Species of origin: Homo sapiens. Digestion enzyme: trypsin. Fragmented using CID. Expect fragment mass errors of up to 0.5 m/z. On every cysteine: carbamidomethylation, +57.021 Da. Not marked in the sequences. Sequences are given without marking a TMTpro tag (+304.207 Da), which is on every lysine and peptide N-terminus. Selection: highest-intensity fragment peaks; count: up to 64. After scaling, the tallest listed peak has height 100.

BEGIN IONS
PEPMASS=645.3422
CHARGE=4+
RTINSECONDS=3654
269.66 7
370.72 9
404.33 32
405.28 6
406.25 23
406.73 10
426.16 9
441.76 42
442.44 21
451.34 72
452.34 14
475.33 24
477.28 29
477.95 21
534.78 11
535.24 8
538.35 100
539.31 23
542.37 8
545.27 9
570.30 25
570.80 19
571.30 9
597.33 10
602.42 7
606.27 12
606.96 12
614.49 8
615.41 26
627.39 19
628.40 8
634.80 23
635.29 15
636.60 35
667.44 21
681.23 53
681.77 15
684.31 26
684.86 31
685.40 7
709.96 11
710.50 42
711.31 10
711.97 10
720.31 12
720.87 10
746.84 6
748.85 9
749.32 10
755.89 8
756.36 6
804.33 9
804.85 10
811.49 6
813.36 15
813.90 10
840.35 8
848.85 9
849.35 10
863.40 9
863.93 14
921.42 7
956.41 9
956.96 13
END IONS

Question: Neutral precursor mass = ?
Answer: Computed: 2577.340 Da. Method: (m/z − 1.00728) × 4.

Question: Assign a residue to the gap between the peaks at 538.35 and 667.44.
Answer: The peaks are 129.09 apart, matching glutamate (E) with residue mass 129.04.

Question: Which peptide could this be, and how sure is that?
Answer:
1) VAPAPAAADAEVEQTDAESK: 99%

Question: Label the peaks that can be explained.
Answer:
269.66,y2++
404.33,b1+
405.28,b1+ isotope
441.76,b7++
451.34,y1+
452.34,y1+ isotope
475.33,b2+
538.35,y2+
539.31,y2+ isotope
570.30,b10++
615.41,a4+
634.80,b11++
667.44,y3+
684.86,b12++
746.84,y11-H2O++
748.85,b13++
755.89,y11++
811.49,b6+
813.36,y12++ or b14++
848.85,y13++
863.93,b15++
956.96,b17++

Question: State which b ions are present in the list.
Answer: b1, b2, b6, b7, b10, b11, b12, b13, b15 and b17.

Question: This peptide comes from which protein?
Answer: A-kinase anchor protein 8 (AKAP8, O43823), residues 667 to 686.

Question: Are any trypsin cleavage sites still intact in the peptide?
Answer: There are none.